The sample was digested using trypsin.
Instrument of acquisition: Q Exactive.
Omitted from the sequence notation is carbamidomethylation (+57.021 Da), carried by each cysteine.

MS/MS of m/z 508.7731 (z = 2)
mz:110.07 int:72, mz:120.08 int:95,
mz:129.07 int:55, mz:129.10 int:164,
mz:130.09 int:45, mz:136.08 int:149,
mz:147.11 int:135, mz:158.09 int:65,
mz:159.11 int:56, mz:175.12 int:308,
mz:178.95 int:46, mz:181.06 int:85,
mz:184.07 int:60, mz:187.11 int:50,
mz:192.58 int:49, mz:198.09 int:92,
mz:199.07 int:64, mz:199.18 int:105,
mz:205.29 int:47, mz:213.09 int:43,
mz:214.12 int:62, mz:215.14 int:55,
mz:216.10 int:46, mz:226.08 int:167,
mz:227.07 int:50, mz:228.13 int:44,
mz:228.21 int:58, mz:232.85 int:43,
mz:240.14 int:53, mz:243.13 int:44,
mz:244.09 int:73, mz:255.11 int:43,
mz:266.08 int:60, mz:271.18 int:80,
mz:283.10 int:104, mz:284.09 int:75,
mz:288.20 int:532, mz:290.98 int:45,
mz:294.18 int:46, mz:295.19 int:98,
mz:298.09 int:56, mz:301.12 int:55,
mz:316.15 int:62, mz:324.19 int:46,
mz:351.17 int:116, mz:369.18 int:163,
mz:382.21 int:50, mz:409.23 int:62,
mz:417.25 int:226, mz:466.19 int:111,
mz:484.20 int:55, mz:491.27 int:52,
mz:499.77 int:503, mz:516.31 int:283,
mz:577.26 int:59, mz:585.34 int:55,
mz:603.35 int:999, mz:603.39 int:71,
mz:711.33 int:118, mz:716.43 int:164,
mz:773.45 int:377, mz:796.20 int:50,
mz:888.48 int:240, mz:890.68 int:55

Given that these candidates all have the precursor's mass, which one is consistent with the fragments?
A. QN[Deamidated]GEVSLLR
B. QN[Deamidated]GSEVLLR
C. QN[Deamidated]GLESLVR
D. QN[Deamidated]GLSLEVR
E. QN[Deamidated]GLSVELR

The answer is QN[Deamidated]GLSVELR, option E.

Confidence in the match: 99%
Assigned peaks:
mz,ion
175.12,y(1)
288.20,y(2)
417.25,y(3)
516.31,y(4)
603.35,y(5)
716.43,y(6)
773.45,y(7)
888.48,y(8)
244.09,b(2)
301.12,b(3)
158.09,y(1)-NH3
271.18,y(2)-NH3
585.34,y(5)-H2O
226.08,b(2)-H2O
227.07,b(2)-NH3
283.10,b(3)-H2O
284.09,b(3)-NH3
484.20,b(5)-NH3
711.33,b(7)-H2O
216.10,a(2)
499.77,precursor-H2O^2
159.11,SV-CO internal
187.11,SV internal
215.14,EL-CO internal
243.13,EL internal
316.15,SVE internal